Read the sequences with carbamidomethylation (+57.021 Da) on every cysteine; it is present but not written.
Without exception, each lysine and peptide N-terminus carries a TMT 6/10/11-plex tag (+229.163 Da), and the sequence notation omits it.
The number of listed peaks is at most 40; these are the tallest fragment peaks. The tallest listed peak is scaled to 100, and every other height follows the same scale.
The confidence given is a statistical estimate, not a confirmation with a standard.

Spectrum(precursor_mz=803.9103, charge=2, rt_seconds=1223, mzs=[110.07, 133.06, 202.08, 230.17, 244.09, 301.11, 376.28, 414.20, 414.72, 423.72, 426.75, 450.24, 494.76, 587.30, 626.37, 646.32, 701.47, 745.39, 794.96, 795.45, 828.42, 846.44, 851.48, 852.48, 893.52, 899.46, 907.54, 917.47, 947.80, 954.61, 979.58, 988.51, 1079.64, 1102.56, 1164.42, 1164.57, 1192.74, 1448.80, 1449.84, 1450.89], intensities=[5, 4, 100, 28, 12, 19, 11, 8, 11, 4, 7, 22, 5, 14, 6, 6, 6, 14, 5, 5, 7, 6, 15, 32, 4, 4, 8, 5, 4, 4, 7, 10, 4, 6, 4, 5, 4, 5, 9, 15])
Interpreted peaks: y1 +N (133.06), b4 (646.32), b5 +V (745.39), b6 +T (846.44), b7 +A (917.47), b8 +A (988.51), b9 +N (1102.56), b6-18 (828.42), b7-18 (899.46), tag ion (230.17)
Likeliest peptide: EEGTVTAANASTLN (confidence 90%)
Modified residues: only the fixed ones
Chemical formula: C63[13C]4H112N17[15N]O27
Calculated monoisotopic mass: 1605.8049 Da
Error: +0.7 ppm
Cleavage: one end was not made by the enzyme
Residues the ladder does not order: E1-T4, A10-L13

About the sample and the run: Taxon: Chryseobacterium sp. P567. Sample details: strain: WX1; material: cells; time: 24 h; medium: doxycycline degradation medium. The proteins were cleaved with trypsin. Setup: Orbitrap Exploris 480, HCD.